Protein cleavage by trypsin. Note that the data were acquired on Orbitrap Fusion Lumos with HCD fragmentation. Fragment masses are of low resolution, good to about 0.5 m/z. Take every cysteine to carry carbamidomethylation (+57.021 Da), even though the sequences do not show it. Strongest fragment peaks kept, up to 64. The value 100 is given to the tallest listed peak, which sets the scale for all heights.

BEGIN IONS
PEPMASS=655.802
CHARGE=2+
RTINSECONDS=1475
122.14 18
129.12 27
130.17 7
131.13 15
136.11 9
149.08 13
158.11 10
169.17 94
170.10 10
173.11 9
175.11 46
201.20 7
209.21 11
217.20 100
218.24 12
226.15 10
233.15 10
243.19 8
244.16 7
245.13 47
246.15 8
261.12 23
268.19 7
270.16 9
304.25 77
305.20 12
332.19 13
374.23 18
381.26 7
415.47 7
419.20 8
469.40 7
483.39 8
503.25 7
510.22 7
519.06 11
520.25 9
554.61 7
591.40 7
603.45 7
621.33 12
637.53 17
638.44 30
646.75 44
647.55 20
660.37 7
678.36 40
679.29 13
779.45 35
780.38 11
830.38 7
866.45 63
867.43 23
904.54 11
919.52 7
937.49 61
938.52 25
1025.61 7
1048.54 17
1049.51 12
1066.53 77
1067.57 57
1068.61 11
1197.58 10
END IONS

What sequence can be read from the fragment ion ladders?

With m/z 655.802 and charge 2+, the precursor has a neutral mass of 1309.589 Da.

y ladder from the C-terminus, baseline water + proton = 19.018:
y1 175.11: +156.09 = R
y2 304.25: +129.14 = E
y3 419.20: +114.95 = D
y4 520.25: +101.05 = T
y5 621.33: +101.08 = T
y6 678.36: +57.03 = G
y7 779.45: +101.09 = T
y8 866.45: +87.00 = S
y9 937.49: +71.04 = A
y10 1066.53: +129.04 = E
y11 1197.58: +131.05 = M
Between the last y ion and the whole peptide (MH+): 113.02 = L/I

b ions: N-terminus first, starting mass one proton (1.007):
b2 245.13: +244.12 = a gap (could be D + E, or F + P, or L/I + M, or M(+15.99) + P, in either order)
b3 374.23: +129.10 = E

The matched peptide is LMEASTGTTDER, calculated mass 1309.582 Da. The mass differences alone cannot distinguish L from I.

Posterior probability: 99%
Peak labels: y1 +R 175.11; y2 +E 304.25; y3 +D 419.20; y4 +T 520.25; y5 +T 621.33; y6 +G 678.36; y7 +T 779.45; y8 +S 866.45; y9 +A 937.49; y9²⁺ 469.40; y10 +E 1066.53; y11 +M 1197.58; b2 +LM 245.13; b3 +E 374.23; y1-NH3 158.11; y4-NH3 503.25; y5-H2O 603.45; y6-H2O 660.37; y7-H2O²⁺ 381.26; y9-H2O 919.52; y10-H2O 1048.54; a2 217.20; p-H2O²⁺ 646.75; y6 M+1 679.29; y7 M+1 780.38; y8 M+1 867.43; y9 M+1 938.52; y10 M+1 1067.57